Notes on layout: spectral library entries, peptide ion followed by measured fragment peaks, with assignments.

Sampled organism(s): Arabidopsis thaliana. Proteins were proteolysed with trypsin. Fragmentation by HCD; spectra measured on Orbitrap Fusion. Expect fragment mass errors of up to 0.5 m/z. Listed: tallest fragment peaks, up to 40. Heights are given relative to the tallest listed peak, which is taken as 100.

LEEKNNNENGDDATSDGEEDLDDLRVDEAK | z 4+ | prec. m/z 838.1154
(215.17; 30) [a2] (218.11; 14) [y2] (243.21; 36) [b2] (347.29; 9) [y3] (587.55; 12) [y10++] (611.17; 10)
(705.03; 9) (728.37; 11) [b6] (749.80; 10) (774.09; 9) [y13++] (802.62; 52) [y14++] (803.43; 19)
(820.95; 10) (829.28; 11) (830.27; 19) [y7] (831.57; 11) (840.76; 10) (859.84; 22) [y15++]
(860.61; 31) (861.41; 9) (903.32; 35) [y16++] (904.03; 81) (904.94; 19) (945.41; 19) [y8]
(946.18; 9) (954.45; 100) (955.79; 15) (989.44; 24) [y18++] (990.01; 10) (1025.48; 12)
(1037.20; 10) (1046.85; 14) [y19++] (1047.86; 35) (1074.01; 14) (1079.80; 10) [y29+++ or b20-H2O++] (1104.79; 12) [y20++]
(1132.90; 9) (1133.46; 11) [y21++] (1134.01; 12) (1173.48; 11) [y10]
Assignment confidence: secure, 99%

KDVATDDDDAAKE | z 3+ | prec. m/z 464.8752
(244.16; 10) [b2] (252.13; 10) (271.12; 7) (276.20; 16) [y2] (315.09; 15) (315.76; 15) [b6++ or y6-H2O++]
(327.04; 8) (343.28; 10) [b3] (347.31; 37) [y3] (348.53; 8) (356.27; 11) (363.81; 11)
(365.26; 100) (366.06; 8) (400.69; 18) (405.88; 12) (414.33; 14) [b4] (418.21; 15) [y4]
(421.40; 9) (432.56; 8) (455.17; 8) (455.89; 43) (456.86; 8) (477.53; 9)
(497.31; 10) [b5-H2O] (509.09; 9) (515.29; 13) [b5 or y5-H2O] (533.37; 19) [y5] (575.20; 7) [y11++] (610.07; 9)
(629.42; 16) (630.34; 8) (632.33; 23) (633.27; 7) (648.45; 11) [y6] (662.45; 8)
(729.41; 87) (730.57; 66) (745.25; 14) [b7] (756.63; 8)
Assignment confidence: secure, 99%

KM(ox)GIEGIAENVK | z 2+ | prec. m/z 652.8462
(212.11; 25) (216.07; 20) (219.13; 33) (240.12; 37) (244.06; 22) (246.14; 45) [y2]
(247.18; 25) (504.11; 21) (522.80; 18) (531.92; 58) (557.18; 18) [b5-H2O] (560.34; 26) [y5]
(580.00; 27) [b11++ or y11-H2O++] (618.29; 24) (620.85; 100) (621.36; 60) (631.91; 19) (635.19; 25)
(644.33; 51) [precursor-H2O++] (702.42; 22) (730.45; 31) [y7] (795.34; 18) (859.46; 26) [y8] (873.42; 29)
(878.48; 19) (931.28; 21) (945.40; 22) [b9] (946.82; 34) (947.51; 40) (948.25; 29)
(1004.89; 26) (1029.52; 47) [y10] (1030.44; 31) [y10 M+1] (1048.65; 29) (1052.67; 22) (1059.59; 34) [b10]
(1060.54; 19) [b10 M+1] (1062.41; 19) (1112.51; 22) (1158.69; 18) [b11]
Assignment confidence: secure, 99%